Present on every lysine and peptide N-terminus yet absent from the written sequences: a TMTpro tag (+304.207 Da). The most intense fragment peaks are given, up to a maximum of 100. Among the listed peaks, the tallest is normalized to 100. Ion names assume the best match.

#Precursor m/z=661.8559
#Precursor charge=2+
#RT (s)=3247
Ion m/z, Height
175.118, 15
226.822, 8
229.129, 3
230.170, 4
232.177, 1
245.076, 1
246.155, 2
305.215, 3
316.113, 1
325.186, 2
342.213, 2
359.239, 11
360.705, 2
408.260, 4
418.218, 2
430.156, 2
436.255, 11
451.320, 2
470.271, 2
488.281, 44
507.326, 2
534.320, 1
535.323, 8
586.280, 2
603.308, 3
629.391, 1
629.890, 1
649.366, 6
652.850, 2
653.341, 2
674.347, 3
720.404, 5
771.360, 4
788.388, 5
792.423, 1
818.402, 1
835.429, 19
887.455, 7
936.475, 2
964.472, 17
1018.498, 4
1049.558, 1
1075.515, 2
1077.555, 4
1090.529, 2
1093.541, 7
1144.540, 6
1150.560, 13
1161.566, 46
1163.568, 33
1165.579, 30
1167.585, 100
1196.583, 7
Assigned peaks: y4 = 488.281, b5 = 835.429, b6 = 964.472, y1 = 175.118, b1 = 436.255, y3 = 359.239, b2 = 535.323, y8 = 887.455, b3 = 649.366, y7 = 788.388, b4 = 720.404, b7 = 1077.555, y7-NH3 = 771.360, a1 = 408.260, y2-NH3 = 229.129, y6 = 674.347, y5 = 603.308, intact tag = 305.215, y3-NH3 = 342.213, a6 = 936.475, y4-H2O = 470.271, y2 = 246.155, NADE internal = 430.156, y5-NH3 = 586.280, parent-NH3^2+ = 653.341, a2 = 507.326, parent-H2O^2+ = 652.850, a7 = 1049.558, ADE internal = 316.113, b5-NH3 = 818.402
Call: MVNADELAR (99%)
Mods: only the fixed ones | Molecular formula: C49[13C]7H96N14[15N]2O18S | Calculated mass: 1321.6985 Da | Error: -0.9 ppm | Bonds covered: 8 of 8 | Stretches of unproven order: none

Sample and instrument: The proteins had been digested by trypsin. Instrument = Orbitrap Fusion Lumos.